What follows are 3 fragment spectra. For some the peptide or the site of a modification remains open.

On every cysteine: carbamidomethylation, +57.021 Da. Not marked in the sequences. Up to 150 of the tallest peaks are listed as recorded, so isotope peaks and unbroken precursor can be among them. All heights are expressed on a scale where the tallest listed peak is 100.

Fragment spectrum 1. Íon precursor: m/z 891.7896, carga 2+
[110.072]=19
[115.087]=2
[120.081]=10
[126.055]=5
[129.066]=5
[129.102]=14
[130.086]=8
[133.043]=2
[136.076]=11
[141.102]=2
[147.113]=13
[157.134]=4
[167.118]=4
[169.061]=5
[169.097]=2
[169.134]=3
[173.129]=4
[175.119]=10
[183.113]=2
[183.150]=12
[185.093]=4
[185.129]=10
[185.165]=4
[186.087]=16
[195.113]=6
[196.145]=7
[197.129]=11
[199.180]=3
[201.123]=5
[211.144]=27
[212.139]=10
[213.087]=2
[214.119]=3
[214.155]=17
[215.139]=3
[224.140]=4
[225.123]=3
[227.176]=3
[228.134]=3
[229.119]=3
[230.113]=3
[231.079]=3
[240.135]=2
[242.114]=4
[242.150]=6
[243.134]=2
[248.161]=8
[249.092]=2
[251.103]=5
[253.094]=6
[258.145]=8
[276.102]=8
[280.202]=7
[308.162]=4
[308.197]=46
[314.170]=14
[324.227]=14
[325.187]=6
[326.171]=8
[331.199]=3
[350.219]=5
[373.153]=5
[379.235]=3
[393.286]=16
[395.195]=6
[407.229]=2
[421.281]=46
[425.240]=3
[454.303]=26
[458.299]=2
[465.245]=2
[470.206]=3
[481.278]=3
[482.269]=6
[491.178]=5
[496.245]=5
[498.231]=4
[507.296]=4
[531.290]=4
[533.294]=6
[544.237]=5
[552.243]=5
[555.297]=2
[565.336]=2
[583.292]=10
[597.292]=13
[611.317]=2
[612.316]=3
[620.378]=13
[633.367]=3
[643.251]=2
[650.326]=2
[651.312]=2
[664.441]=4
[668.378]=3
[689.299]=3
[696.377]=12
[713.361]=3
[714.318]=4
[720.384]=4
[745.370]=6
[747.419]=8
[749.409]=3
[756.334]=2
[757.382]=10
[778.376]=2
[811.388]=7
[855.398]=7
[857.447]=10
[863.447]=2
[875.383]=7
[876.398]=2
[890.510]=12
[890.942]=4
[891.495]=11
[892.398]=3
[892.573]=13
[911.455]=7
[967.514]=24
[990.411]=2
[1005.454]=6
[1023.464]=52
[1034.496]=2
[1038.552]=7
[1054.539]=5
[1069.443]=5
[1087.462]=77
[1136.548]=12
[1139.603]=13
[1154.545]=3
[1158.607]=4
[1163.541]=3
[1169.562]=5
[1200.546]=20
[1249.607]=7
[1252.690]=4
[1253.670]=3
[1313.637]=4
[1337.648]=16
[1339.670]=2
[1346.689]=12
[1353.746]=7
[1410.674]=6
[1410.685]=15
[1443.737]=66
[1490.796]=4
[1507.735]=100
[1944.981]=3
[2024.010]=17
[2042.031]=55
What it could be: no peptide assigned

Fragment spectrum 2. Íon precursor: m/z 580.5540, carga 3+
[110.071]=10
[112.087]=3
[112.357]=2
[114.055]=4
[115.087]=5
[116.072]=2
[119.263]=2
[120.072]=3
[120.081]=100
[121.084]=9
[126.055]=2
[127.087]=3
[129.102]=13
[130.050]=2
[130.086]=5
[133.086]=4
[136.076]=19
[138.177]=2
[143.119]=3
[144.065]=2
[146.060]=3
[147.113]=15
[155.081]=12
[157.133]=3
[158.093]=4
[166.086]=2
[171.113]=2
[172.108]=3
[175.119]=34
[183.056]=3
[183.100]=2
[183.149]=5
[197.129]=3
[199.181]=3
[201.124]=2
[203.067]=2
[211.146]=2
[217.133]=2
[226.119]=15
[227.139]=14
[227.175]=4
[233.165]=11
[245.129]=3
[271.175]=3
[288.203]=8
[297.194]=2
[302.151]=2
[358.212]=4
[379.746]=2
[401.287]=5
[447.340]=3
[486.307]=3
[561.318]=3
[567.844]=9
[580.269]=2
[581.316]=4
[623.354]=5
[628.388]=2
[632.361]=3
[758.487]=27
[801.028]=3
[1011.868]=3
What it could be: unidentified

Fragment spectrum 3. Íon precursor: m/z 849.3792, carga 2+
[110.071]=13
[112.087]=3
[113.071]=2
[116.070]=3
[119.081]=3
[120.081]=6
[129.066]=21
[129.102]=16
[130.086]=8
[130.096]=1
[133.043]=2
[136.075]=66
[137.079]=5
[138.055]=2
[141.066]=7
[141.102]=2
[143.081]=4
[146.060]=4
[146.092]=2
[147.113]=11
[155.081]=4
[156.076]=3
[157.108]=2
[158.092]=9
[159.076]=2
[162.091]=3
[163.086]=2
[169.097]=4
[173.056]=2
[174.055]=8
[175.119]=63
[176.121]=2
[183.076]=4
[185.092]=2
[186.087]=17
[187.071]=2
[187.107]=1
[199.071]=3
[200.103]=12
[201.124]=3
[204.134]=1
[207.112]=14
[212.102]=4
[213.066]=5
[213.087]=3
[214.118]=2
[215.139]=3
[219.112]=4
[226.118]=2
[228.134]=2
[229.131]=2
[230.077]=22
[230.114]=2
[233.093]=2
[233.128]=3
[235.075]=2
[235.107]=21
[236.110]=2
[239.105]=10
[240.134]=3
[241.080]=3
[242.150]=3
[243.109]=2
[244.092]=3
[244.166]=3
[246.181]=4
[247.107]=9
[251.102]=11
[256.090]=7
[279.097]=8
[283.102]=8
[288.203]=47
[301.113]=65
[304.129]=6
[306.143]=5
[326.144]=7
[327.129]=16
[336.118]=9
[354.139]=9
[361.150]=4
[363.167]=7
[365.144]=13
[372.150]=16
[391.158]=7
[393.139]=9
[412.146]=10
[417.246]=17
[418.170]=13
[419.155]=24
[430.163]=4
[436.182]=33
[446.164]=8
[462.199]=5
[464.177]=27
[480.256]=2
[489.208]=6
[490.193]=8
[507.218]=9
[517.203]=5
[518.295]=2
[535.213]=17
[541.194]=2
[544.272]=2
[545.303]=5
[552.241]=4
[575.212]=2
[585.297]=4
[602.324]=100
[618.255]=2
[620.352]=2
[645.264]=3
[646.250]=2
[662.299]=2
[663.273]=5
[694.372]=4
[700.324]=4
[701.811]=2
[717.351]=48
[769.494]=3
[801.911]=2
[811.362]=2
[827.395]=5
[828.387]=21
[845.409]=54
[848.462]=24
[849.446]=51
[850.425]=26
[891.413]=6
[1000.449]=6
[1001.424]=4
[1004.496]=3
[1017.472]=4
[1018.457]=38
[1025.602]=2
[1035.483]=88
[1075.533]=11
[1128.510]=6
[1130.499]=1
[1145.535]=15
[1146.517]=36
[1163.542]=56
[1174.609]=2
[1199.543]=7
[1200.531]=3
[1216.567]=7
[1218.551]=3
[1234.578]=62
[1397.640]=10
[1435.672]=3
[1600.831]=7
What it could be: no confident match

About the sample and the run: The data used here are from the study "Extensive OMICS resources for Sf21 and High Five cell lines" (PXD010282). The study covers Spodoptera frugiperda and Trichoplusia ni. Digest: trypsin. Fragment peaks have been charge-reduced to 1+ wherever their charge could be determined.